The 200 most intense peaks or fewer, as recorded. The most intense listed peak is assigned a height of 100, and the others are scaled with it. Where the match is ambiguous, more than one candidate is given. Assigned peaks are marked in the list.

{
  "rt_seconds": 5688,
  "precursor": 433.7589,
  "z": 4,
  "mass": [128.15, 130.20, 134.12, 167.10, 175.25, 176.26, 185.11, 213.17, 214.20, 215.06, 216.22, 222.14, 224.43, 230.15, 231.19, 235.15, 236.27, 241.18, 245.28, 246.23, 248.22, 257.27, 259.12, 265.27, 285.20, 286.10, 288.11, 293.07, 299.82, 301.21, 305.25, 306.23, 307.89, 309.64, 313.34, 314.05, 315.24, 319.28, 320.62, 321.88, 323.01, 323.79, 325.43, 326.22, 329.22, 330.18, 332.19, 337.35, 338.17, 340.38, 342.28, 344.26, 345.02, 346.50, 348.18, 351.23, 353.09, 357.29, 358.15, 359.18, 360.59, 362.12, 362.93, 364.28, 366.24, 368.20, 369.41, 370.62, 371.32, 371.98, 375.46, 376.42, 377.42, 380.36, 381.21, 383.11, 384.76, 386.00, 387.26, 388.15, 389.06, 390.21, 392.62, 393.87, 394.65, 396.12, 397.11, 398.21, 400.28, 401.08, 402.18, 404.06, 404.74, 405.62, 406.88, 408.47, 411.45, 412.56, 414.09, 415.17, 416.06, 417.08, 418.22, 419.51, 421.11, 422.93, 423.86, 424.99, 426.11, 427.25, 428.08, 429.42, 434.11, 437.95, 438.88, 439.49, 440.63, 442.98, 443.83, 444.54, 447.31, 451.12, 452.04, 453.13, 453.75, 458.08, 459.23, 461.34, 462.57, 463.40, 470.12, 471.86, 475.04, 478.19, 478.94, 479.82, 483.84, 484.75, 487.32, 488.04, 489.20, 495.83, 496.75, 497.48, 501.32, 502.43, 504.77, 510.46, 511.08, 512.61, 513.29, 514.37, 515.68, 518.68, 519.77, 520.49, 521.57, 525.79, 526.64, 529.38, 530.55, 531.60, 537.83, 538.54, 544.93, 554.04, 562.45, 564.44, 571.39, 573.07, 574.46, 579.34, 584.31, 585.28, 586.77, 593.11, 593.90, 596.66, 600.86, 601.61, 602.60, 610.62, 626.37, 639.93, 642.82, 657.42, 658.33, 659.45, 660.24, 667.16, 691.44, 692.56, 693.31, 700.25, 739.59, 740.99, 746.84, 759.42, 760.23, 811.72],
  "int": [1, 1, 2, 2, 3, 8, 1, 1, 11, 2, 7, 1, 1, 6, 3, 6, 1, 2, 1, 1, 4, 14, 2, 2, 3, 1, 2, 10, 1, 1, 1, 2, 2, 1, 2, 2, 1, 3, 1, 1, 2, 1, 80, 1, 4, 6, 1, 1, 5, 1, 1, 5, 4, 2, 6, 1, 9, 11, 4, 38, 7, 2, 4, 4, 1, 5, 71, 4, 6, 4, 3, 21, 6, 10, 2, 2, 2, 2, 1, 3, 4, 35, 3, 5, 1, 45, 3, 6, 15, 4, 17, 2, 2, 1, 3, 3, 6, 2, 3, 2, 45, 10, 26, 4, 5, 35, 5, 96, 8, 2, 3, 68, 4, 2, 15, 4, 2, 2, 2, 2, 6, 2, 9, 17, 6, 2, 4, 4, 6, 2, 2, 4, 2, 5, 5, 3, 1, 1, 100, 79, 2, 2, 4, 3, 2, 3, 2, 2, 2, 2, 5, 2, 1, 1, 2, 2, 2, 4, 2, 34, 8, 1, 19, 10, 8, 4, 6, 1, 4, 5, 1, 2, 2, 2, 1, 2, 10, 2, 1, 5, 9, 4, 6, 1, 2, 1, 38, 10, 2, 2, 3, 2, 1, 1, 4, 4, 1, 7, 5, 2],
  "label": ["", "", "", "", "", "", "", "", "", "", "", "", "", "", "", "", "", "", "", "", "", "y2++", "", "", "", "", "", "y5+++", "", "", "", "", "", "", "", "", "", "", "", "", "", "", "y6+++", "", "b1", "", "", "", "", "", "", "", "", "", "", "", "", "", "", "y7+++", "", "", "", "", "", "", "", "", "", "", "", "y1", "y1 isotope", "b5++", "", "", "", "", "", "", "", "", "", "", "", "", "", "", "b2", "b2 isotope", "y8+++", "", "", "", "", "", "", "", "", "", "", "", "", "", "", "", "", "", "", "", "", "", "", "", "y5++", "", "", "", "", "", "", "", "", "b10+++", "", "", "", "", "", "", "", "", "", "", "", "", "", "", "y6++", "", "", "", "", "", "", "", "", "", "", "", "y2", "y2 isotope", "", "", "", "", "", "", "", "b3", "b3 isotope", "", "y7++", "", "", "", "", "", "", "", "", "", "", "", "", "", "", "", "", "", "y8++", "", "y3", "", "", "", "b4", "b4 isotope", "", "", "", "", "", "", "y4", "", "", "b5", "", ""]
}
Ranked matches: {"(+229.16)-VAEETPHLIHK(+229.16)": "99%"}
Molecular formula: C73[13C]8H132N18[15N]2O21 | Theoretical neutral mass: 1731.0085 Da | Cleavages seen: 10 of 10 | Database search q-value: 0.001 | Measured neutral mass: 1731.006 Da | Residues whose order the peaks leave open: none

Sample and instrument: Proteins were digested with trypsin. MS instrument: Orbitrap Fusion Lumos | fragmentation: CID. MS2 resolution: low (0.5 m/z tolerance).